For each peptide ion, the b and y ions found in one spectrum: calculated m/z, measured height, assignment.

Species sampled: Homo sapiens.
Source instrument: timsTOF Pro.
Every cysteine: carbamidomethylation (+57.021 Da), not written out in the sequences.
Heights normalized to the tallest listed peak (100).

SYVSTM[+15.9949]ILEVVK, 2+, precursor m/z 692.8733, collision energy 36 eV
BEGIN PEAKS
587.3763:100 = y5
350.1711:90 = b3
1134.6439:84 = y10
685.2861:75 = b6
474.2922:70 = y4
246.1812:62 = y2
1035.5754:52 = y9
847.4957:51 = y7
251.1026:47 = b2
437.2031:47 = b4
700.4603:38 = y6
948.5435:37 = y8
END PEAKS

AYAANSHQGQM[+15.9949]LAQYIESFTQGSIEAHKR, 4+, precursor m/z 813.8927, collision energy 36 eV
BEGIN PEAKS
220.6400:100 = y3^2+
715.3158:79 = b7
882.4121:68 = b16^2+
563.8018:66 = y10^2+
744.3384:65 = b14^2+
637.3360:58 = y11^2+
897.4901:57 = y8
320.6799:54 = y5^2+
449.2487:54 = y8^2+
680.3091:54 = b13^2+
640.3525:53 = y5
644.7906:53 = b12^2+
840.4686:52 = y7
801.9153:51 = y14^2+
450.7016:49 = b9^2+
514.7308:48 = b10^2+
883.4470:47 = y15^2+
680.8521:47 = y12^2+
1113.0546:47 = y19^2+
825.8701:44 = b15^2+
947.4763:44 = y16^2+
1288.5739:42 = b12
303.2139:41 = y2
578.2569:41 = b6
235.1077:40 = b2
440.2728:40 = y3
745.3734:37 = y13^2+
900.3959:37 = b9
1126.5963:36 = y10
377.1819:36 = b4
982.9949:36 = y17^2+
306.1448:35 = b3
1175.4899:35 = b11
1039.5369:33 = y18^2+
753.4366:30 = y6
1025.5487:26 = y9
1359.6110:21 = b13
588.2485:21 = b11^2+
1028.4545:17 = b10
1360.6968:16 = y12
511.3099:16 = y4
843.3744:15 = b8
1273.6648:10 = y11
END PEAKS

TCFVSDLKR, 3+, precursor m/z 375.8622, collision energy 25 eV
BEGIN PEAKS
618.3569:100 = y5
717.4254:49 = y6
416.2980:39 = y3
864.4938:33 = y7
531.3250:28 = y4
END PEAKS

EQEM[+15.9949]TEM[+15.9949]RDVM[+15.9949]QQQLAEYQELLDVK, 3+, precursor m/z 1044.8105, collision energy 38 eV
BEGIN PEAKS
604.3139:100 = y10^2+
906.8635:100 = b14^2+
1144.9771:89 = b18^2+
842.8342:79 = b13^2+
1063.4454:75 = b17^2+
361.2082:69 = y3
778.8049:61 = b12^2+
587.3763:60 = y5
1182.4402:59 = b9
474.2922:58 = y4
926.4615:58 = y15^2+
788.9145:54 = y13^2+
635.2341:53 = b5
844.4775:50 = y7
963.4055:46 = b15^2+
1136.5834:44 = y9
660.8559:43 = y11^2+
975.9957:42 = y16^2+
1386.6117:40 = b22^2+
1320.7046:35 = y11
716.4189:34 = y6
1007.5408:33 = y8
998.9241:30 = b16^2+
1207.6205:25 = y10
1428.5439:23 = b11
1281.5085:11 = b10
END PEAKS

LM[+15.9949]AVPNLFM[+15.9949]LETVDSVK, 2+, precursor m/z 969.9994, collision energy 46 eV
BEGIN PEAKS
261.1267:100 = b2
431.2323:73 = b4
1392.6902:58 = b12
1508.7665:52 = y13
333.2133:44 = y3
642.3279:34 = b6
END PEAKS

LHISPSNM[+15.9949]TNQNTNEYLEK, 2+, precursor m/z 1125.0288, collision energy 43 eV
BEGIN PEAKS
451.2664:100 = b4
1138.5375:100 = y9
251.1503:86 = b2
552.3028:68 = y4
896.4294:62 = b8
389.2395:59 = y3
364.2343:48 = b3
1252.5804:44 = y10
681.3454:43 = y5
795.3883:33 = y6
1353.6281:28 = y11
635.3511:12 = b6
896.4360:11 = y7
1010.4789:11 = y8
749.3940:10 = b7
997.4772:10 = b9
END PEAKS

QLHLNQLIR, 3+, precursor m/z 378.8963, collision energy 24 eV
BEGIN PEAKS
288.2030:100 = y2
401.2871:73 = y3
643.3886:41 = y5
529.3456:38 = y4
492.2929:33 = b4
606.3358:31 = b5
734.3944:27 = b6
756.4727:22 = y6
379.2088:20 = b3
447.2694:13 = y7^2+
END PEAKS

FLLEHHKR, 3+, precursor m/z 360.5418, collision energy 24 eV
BEGIN PEAKS
440.2728:100 = y3
410.2328:92 = y6^2+
706.3743:87 = y5
577.3317:73 = y4
220.6400:71 = y3^2+
466.7749:67 = y7^2+
303.2139:63 = y2
289.1695:60 = y4^2+
353.6908:56 = y5^2+
819.4584:49 = y6
261.1598:35 = b2
END PEAKS

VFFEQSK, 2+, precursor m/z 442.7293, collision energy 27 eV
BEGIN PEAKS
638.3144:100 = y5
491.2460:81 = y4
785.3828:55 = y6
523.2551:43 = b4
362.2034:33 = y3
234.1448:30 = y2
END PEAKS